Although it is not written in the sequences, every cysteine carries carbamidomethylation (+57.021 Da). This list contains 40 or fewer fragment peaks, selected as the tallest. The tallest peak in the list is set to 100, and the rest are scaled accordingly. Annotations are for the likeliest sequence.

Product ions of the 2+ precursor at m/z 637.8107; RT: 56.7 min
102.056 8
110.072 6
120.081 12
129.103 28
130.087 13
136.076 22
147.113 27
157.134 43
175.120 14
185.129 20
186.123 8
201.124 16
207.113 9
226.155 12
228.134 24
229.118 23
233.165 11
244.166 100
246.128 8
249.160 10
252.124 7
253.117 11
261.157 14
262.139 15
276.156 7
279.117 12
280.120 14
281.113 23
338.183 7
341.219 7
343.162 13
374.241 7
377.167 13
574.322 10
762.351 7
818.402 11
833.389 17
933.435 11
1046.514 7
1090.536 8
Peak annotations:
m/z 147.113: y1+ +K
m/z 276.156: y2+ +E
m/z 762.351: y6+
m/z 833.389: y7+ +A
m/z 1046.514: y9+ +NV
m/z 229.118: b2+ +LD
m/z 343.162: b3+ +N
m/z 129.103: y1-H2O+
m/z 130.087: y1-NH3+
m/z 201.124: a2+
m/z 102.056: immonium E
Possible sequences:
* LDNVALEEDEK, secure
Precursor error: +2.4 ppm; Share of listed intensity explained: 26%; Backbone bonds with an ion: 6 of 10; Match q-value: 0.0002; Taxon: Caenorhabditis elegans; Order not fixed by the main ion series: L1-D2, L6-D9

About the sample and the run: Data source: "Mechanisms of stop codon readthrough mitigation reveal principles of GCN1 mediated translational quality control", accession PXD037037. Organisms in this study: Caenorhabditis elegans and Homo sapiens. Proteins were subjected to digestion with trypsin. Fragmentation: HCD; instrument: Q Exactive HF.